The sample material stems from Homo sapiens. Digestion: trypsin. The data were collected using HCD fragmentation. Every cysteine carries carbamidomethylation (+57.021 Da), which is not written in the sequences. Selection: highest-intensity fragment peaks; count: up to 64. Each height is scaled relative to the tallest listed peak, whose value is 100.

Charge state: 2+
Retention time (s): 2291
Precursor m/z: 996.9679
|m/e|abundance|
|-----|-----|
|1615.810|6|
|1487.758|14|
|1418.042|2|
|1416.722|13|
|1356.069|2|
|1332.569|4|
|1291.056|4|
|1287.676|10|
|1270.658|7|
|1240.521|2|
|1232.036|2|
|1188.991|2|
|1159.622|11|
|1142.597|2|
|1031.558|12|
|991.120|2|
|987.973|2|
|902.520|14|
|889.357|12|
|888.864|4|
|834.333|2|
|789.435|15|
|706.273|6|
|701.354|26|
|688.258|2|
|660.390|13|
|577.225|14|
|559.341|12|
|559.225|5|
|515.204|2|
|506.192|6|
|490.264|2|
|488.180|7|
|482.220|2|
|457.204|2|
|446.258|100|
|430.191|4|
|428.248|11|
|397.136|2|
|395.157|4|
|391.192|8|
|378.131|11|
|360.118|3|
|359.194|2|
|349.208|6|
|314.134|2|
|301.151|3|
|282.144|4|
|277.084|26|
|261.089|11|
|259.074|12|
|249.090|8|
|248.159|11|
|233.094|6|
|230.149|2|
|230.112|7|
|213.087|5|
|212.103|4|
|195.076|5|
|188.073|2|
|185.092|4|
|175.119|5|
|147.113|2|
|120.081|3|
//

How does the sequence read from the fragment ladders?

The 2+ precursor ion, m/z 996.9679, has neutral mass 1991.921 Da.

y ions, from the C-terminus, starting at water plus a proton (19.018):
y1 147.113: +128.095 = K
y2 248.159: +101.046 = T
y3 349.208: +101.049 = T
y4 446.258: +97.050 = P
y5 559.341: +113.083 = L/I
y6 660.390: +101.049 = T
y7 789.435: +129.045 = E
y8 902.520: +113.085 = L/I
y9 1031.558: +129.038 = E
y10 1159.622: +128.064 = Q
y11 1287.676: +128.054 = Q
y12 1416.722: +129.046 = E
y13 1487.758: +71.036 = A
y14 1615.810: +128.052 = Q
Interval from the last y ion to the full peptide (MH+): 377.12 = residues not identified by this step

The b ions, taken from the N-terminus, build up from a proton (1.007):
b2 277.084: +276.077 = maybe E + M(+15.99); order not shown
b3 378.131: +101.047 = T
b4 506.192: +128.061 = Q
b5 577.225: +71.033 = A
b6 706.273: +129.048 = E
b7 834.333: +128.060 = Q

Partial sequence: [gap 276.077]TQAEQQELETLPTTK. Any L could be I.

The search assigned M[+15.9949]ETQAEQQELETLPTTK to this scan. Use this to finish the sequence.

Gap 276.077 -> M[+15.9949]E (276.078)
Whole peptide: calculated 1991.936 Da, measured 1991.921.

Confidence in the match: secure
Labelled peaks: 147.11 is y1+; 248.16 is y2+; 349.21 is y3+; 446.26 is y4+; 559.34 is y5+; 660.39 is y6+; 789.44 is y7+; 902.52 is y8+; 1031.56 is y9+; 1159.62 is y10+; 1287.68 is y11+; 1416.72 is y12+; 1487.76 is y13+; 1615.81 is y14+; 277.08 is b2+; 378.13 is b3+; 506.19 is b4+; 577.23 is b5+; 706.27 is b6+; 834.33 is b7+; 230.15 is y2-H2O+; 428.25 is y4-H2O+; 1142.60 is y10-NH3+; 1270.66 is y11-NH3+; 213.09 is b2-CH4SO+; 259.07 is b2-H2O+; 314.13 is b3-CH4SO+; 360.12 is b3-H2O+; 488.18 is b4-H2O+; 559.23 is b5-H2O+; 688.26 is b6-H2O+; 249.09 is a2+; 987.97 is precursor-H2O++; 212.10 is TQ-H2O internal; 230.11 is TQ internal; 301.15 is TQA internal; 430.19 is ETQA internal; 457.20 is QAEQ internal